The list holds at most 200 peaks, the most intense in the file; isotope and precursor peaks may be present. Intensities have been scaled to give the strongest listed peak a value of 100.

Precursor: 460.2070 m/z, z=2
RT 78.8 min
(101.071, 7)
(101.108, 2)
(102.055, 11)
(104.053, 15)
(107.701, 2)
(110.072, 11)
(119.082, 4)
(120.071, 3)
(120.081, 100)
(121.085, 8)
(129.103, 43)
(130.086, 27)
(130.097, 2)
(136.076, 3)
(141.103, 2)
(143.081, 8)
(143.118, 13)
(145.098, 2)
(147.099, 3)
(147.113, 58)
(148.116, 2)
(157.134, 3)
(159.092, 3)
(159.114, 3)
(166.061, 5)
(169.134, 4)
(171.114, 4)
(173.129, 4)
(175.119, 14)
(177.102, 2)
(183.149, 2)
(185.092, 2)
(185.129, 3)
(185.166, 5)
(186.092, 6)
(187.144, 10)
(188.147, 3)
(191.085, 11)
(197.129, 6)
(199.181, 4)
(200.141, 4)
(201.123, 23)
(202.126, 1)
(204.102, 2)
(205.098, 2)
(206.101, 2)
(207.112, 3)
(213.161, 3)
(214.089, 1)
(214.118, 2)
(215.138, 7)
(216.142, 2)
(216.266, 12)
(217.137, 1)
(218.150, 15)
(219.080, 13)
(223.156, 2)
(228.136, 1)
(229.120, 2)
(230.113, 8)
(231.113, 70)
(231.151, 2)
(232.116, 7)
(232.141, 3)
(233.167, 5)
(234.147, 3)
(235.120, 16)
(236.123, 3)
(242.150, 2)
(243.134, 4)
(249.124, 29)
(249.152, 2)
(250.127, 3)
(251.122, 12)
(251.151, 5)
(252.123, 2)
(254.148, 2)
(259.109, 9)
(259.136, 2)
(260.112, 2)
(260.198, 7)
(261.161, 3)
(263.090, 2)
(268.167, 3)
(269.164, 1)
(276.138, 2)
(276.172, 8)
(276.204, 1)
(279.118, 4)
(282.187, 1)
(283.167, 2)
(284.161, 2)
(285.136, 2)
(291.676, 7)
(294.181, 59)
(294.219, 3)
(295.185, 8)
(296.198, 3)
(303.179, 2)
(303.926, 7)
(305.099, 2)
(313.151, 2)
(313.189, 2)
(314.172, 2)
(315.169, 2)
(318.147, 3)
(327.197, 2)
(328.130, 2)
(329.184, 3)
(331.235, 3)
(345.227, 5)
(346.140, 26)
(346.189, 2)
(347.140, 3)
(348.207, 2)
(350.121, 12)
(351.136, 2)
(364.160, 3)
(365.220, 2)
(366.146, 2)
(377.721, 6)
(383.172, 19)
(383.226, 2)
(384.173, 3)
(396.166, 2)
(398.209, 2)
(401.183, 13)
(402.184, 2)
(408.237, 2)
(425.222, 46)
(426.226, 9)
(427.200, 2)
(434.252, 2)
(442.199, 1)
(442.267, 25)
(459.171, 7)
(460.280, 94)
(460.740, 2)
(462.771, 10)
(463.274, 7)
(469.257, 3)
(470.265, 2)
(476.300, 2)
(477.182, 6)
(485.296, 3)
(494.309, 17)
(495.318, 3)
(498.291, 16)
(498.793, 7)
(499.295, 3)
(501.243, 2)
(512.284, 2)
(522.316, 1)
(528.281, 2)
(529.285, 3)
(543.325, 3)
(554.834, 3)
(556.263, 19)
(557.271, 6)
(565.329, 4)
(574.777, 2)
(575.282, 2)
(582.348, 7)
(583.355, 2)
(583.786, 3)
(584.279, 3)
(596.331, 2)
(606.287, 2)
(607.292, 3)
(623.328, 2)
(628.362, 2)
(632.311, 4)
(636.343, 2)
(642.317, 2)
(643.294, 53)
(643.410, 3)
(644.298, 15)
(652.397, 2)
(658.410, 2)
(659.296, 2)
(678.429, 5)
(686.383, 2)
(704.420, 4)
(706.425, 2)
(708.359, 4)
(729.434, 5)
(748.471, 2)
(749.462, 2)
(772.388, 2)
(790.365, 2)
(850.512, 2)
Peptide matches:
1) EFSMMFK - 0.99
Precursor error: +1.6 ppm; Bond coverage: 6 of 6; Precursor neutral mass: 918.399 Da
Labelled peaks: 101.108 is immonium K | 102.055 is a1 | 104.053 is immonium M | 120.081 is immonium F | 121.085 is immonium F isotope | 129.103 is y1-H2O | 130.086 is y1-NH3 | 147.113 is y1 | 148.116 is y1 isotope | 191.085 is int. SM-CO | 219.080 is int. SM | 249.124 is a2 | 250.127 is a2 isotope | 251.122 is int. MF-CO | 252.123 is int. MF-CO isotope | 259.109 is b2-H2O | 260.112 is b2-H2O isotope | 263.090 is int. MM | 276.172 is y2-H2O | 279.118 is int. MF | 294.181 is y2 | 295.185 is y2 isotope | 346.140 is b3-H2O | 347.140 is b3-H2O isotope | 350.121 is int. SMM | 366.146 is int. FSM | 425.222 is y3 | 426.226 is y3 isotope | 477.182 is b4-H2O | 556.263 is y4 | 557.271 is y4 isotope | 643.294 is y5 | 644.298 is y5 isotope | 790.365 is y6

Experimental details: Taxonomy: Mus musculus. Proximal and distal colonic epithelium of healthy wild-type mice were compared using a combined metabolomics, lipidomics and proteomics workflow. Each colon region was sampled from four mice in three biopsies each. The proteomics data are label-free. Experimental condition: genotype: wild type; health: healthy. Protease used: trypsin. Recorded with HCD fragmentation (instrument: Q Exactive HF-X).